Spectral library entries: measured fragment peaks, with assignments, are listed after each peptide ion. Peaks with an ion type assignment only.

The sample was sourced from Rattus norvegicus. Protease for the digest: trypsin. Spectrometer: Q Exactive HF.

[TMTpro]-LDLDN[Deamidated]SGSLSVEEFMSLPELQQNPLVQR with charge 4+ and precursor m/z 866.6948
120.081  44 [F immonium]
173.128  11 [int SL-CO]
175.119  24 [y1]
199.108  21 [int PE-CO]
201.123  14 [int SL]
227.103  45 [int PE]
229.118  16 [int DL]
241.082  12 [int EE-H2O]
259.093  37 [int EE]
303.178  35 [y2]
340.187  22 [int LPE]
388.151  11 [int EEF-H2O]
402.246  21 [y3]
406.160  17 [int EEF]
418.299  29 [b1]
468.246  15 [int PELQ]
533.326  71 [b2]
612.384  86 [y5]
646.411  49 [b3]
726.427  46 [y6]
761.438  55 [b4]
854.486  39 [y7]
876.465  55 [b5]
945.487  20 [b6-H2O]
963.496  25 [b6]
982.544  29 [y8]
1002.508  39 [b7-H2O]
1020.518  19 [b7]
1089.540  61 [b8-H2O]
1095.629  19 [y9]
1107.550  40 [b8]
1202.625  18 [b9-H2O]
1289.657  35 [b10-H2O]
1304.698  14 [y11-NH3]
1307.667  16 [b10]
1321.724  100 [y11]
2139.080  62 [y18-H2O]
2157.091  34 [y18]
Assignment confidence: 99%